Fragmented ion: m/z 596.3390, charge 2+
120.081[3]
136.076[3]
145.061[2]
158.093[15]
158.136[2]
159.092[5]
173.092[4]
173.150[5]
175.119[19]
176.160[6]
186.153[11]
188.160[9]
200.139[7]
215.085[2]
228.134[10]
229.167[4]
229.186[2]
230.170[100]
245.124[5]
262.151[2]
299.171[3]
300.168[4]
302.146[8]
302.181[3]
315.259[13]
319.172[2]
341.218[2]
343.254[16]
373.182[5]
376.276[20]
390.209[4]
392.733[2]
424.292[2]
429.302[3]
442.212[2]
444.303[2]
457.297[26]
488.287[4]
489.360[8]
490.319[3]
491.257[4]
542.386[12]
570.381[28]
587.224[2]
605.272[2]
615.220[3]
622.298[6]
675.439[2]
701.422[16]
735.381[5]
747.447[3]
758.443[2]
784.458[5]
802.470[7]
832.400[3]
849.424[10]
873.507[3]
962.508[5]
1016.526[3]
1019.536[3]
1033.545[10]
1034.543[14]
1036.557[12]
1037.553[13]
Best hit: (tmt)-LNIMTAGSR
Conf.: 99%
Runners-up: none
Modifications: a TMT 6/10/11-plex tag on the N-terminus | Monoisotopic mass: 1190.6644 Da | Intensity explained: 66% | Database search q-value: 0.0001 | Protein: Catalase (Cat, P24270) | Residues: 39-47 | Organism: Mus musculus
Fragment matches:
* 175.119 = y1
* 262.151 = y2
* 319.172 = y3
* 390.209 = y4
* 491.257 = y5
* 622.298 = y6
* 735.381 = y7
* 849.424 = y8
* 343.254 = b1
* 457.297 = b2
* 570.381 = b3
* 701.422 = b4
* 802.470 = b5
* 873.507 = b6
* 158.093 = y1-NH3
* 245.124 = y2-NH3
* 302.146 = y3-NH3
* 373.182 = y4-NH3
* 605.272 = y6-NH3
* 832.400 = y8-NH3
* 784.458 = b5-H2O
* 315.259 = a1
* 429.302 = a2
* 542.386 = a3
* 145.061 = internal GS
* 173.092 = internal TA
* 200.139 = internal NI-CO
* 228.134 = internal NI
* 230.170 = tag ion

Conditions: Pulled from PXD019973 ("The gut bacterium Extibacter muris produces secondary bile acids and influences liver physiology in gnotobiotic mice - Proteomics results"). Species of origin: Mus musculus. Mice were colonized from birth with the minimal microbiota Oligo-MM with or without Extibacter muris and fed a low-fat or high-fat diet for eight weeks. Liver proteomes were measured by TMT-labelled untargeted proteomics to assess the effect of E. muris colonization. Sample details: material: liver. Protease used: trypsin. These spectra were measured on Q Exactive HF.